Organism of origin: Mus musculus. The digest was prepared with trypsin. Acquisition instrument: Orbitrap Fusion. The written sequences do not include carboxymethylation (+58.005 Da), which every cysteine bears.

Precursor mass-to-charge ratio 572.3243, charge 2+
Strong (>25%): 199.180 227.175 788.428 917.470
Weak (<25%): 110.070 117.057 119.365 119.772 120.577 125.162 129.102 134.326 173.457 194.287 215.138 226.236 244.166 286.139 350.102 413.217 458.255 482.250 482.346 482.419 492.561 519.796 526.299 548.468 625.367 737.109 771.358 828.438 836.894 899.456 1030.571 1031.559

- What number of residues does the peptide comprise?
  It contains 9 residues.

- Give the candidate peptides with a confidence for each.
  1. IIEYVLHEK | very strong

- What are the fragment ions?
  immonium H (110.070), y1-H2O+ (129.102), a2+ (199.180), b2+ (227.175), y3+ (413.217), y4+ (526.299), y5+ (625.367), y6+ (788.428), y7-H2O+ (899.456), y7+ (917.470), y8+ (1030.571)

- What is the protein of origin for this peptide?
  Transmembrane protease serine 11E (Tmprss11e, Q5S248), residues 136 to 144.

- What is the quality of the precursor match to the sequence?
  Error in ppm: +0.4 (calculated m/z 572.3241).

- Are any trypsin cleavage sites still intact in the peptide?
  There are none.